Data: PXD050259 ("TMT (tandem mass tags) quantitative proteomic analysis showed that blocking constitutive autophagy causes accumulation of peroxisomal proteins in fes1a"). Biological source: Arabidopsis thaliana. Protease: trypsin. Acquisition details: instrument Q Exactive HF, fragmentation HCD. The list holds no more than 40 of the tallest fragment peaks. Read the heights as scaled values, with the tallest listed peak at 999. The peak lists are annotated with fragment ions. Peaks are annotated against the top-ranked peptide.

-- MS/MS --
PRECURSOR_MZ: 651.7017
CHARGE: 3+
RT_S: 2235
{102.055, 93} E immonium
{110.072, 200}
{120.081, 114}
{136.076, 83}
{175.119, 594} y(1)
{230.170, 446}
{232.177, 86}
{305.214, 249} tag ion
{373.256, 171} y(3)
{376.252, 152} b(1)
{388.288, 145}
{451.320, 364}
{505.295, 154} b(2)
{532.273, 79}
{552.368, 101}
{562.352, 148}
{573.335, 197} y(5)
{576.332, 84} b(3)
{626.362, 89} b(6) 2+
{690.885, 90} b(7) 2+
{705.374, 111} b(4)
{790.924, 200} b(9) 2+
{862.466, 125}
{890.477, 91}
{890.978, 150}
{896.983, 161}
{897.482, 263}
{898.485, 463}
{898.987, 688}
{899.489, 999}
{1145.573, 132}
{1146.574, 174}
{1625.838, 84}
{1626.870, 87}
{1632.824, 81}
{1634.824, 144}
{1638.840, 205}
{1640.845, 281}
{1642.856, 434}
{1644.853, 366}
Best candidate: (+304.21)-AEAENK(+304.21)EAEVVR, probability 99%
Mods: a TMTpro tag on the N-terminus and a TMTpro tag on K6
Error: +0.4 ppm
Backbone bonds with an ion: 8 of 11
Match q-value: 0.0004